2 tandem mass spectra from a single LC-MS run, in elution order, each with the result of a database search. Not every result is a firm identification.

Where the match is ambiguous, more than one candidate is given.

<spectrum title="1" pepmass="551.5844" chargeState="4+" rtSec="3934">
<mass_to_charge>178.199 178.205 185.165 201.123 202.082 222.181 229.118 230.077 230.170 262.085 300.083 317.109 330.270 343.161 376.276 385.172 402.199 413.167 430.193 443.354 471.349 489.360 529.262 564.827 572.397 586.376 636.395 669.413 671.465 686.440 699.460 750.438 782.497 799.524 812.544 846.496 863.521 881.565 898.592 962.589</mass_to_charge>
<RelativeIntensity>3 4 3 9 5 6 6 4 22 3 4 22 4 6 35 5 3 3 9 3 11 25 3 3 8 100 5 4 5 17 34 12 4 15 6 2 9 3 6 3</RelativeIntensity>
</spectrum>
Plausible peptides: {"K[+229.1629]LDILSNDLVINM[+15.9949]LK[+229.1629]": "90%", "[+229.1629]-KLDILSNDLVINM[+15.9949]LK[+229.1629]": "5%"}
Too few site-determining ions to place the modification firmly.
Modifications: a TMT 6/10/11-plex tag on K1, oxidation on M13 and a TMT 6/10/11-plex tag on K15; Chemical formula: C93[13C]8H177N21[15N]2O28S; Bonds covered: 11 of 14
Annotation under the best match:
  201.123 int(LS)
  202.082 int(SN)
  229.118 int(LD)
  230.077 int(ND)
  230.170 cleaved tag
  262.085 int(NM[+15.9949])
  317.109 int(SND)
  330.270 a1
  343.161 int(NDL)
  376.276 y1
  430.193 int(LSND)
  443.354 a2
  471.349 b2
  489.360 y2
  564.827 b8^2
  572.397 y3-CH4SO
  586.376 b3
  636.395 y3
  671.465 a4
  686.440 y4-CH4SO
  699.460 b4
  750.438 y4
  799.524 y5-CH4SO
  812.544 b5
  846.496 y5-NH3
  863.521 y5
  881.565 b6-H2O
  898.592 y6-CH4SO
  962.589 y6

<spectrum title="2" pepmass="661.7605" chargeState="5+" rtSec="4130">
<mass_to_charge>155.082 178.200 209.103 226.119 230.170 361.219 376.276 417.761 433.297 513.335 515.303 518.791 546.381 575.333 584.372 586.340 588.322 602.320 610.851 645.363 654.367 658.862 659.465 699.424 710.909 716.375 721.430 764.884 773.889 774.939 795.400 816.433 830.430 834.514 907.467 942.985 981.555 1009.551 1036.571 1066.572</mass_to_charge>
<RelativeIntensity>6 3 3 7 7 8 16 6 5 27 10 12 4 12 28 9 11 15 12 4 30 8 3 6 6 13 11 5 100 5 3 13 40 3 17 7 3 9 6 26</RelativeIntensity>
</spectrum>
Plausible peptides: {"[+229.1629]-VADALAN[-17.0265]AAGHLDDLPGALSALSDLHAHK[+229.1629]": "70%"}
Annotation:
  155.082 int(PG)
  209.103 int(HA)
  226.119 int(PGA)
  230.170 cleaved tag
  361.219 y4^2
  376.276 y1
  417.761 y5^2
  513.335 y2
  515.303 b3
  518.791 y7^2
  575.333 y8^2
  584.372 y3
  586.340 b4
  602.320 b11^2
  610.851 y9^2
  645.363 y10-H2O^2
  654.367 y10^2
  658.862 b12^2
  699.424 b5
  710.909 y11^2
  716.375 b13^2
  721.430 y4
  764.884 b14-H2O^2
  773.889 b14^2
  774.939 y13^2
  830.430 b15^2
  834.514 y5
  907.467 b17^2
  942.985 b18^2
  981.555 a9
  1009.551 b9
  1036.571 y7
  1066.572 b10

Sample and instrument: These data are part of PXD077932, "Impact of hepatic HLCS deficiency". The sample is from Mus musculus. Conditions of this sample: run type: fraction series; material: liver; genotype: Hlcs floxed; time: 24 h fasted; tmt mix: eGFP-injected control and iCre-injected Hlcs liver knockout; fraction: 11. Enzyme used for proteolysis: trypsin. Instrument = Orbitrap Fusion Lumos; fragmentation = HCD.